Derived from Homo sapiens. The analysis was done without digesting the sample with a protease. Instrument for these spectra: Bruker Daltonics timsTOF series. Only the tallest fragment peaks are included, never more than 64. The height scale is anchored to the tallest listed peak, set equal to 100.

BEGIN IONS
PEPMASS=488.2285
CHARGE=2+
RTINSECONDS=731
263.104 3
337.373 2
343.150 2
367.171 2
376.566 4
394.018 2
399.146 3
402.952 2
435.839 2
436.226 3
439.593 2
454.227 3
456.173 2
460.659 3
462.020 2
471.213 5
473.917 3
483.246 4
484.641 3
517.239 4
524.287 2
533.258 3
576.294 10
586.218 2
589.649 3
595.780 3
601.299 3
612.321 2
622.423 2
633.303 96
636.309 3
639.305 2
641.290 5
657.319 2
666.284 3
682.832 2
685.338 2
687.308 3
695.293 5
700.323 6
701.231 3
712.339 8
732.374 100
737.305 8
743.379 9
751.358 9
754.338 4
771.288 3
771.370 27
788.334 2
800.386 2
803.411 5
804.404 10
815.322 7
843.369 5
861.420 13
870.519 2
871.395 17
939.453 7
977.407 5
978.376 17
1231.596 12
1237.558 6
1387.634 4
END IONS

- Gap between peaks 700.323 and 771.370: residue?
  It works out to 71.047, which fits alanine (A) (residue mass 71.037).

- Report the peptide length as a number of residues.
  9 residues in total.

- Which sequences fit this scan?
  NEVGRSGAW (prob. 99%)

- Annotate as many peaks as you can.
  732.37 is y7, 633.30 is y6, 771.37 is b8, 861.42 is y8, 576.29 is y5, 743.38 is a8, 700.32 is b7, 754.34 is b8-NH3, 343.15 is b3